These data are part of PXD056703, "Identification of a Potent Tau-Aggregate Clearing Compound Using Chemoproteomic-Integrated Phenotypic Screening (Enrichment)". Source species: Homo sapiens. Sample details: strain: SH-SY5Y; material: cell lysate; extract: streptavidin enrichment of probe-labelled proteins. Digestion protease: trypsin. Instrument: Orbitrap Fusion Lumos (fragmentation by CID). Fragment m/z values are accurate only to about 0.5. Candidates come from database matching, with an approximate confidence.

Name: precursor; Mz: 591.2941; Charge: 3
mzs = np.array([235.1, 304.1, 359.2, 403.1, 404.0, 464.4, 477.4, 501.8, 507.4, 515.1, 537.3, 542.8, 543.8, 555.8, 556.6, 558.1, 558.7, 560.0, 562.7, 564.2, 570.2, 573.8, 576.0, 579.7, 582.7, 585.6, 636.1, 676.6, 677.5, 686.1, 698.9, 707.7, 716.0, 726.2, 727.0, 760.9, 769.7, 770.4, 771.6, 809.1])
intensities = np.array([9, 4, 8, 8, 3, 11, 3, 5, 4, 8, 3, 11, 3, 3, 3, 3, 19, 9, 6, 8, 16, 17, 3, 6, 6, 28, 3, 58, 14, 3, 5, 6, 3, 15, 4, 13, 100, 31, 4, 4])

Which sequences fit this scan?
SM(+15.99)SVYC(+57.02)TPNK(+229.16)PSR
Estimated probability: 0.99

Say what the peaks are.
769.7,y11(2+)
676.6,y9(2+)
726.2,y10(2+) or b6-H2O
760.9,y11-NH3(2+) or y11-H2O(2+)
464.4,y6(2+)
235.1,b2
359.2,y3
403.1,b4-H2O
515.1,y7(2+)

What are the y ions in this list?
y3, y6, y7, y9 and y11.